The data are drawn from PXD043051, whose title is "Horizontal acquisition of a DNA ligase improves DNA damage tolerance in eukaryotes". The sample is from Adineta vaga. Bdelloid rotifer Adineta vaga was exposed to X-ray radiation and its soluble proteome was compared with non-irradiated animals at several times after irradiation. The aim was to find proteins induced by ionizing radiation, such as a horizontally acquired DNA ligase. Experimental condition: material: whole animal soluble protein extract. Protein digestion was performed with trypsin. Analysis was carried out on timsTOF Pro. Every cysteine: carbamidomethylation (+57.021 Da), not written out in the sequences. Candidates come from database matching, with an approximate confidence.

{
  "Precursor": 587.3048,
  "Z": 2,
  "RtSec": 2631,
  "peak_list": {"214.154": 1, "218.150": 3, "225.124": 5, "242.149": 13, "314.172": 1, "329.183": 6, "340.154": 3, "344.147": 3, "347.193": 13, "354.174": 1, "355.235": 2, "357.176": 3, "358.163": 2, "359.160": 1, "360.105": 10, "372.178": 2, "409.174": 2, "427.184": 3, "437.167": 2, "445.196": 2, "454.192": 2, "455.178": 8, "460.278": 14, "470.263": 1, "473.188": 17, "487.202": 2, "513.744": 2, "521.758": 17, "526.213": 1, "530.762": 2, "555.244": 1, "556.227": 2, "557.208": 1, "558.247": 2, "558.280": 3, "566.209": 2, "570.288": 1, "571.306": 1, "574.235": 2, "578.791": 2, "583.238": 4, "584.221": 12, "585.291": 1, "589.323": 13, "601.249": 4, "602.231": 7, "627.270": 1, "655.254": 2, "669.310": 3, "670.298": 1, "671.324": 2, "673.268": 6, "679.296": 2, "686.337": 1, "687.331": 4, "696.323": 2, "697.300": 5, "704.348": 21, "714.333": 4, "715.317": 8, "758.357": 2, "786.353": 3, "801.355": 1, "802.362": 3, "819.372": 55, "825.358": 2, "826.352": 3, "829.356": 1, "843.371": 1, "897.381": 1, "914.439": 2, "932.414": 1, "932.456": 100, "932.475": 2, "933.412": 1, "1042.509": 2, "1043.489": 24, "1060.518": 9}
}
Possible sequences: unidentified
Precursor neutral mass: 1172.595 Da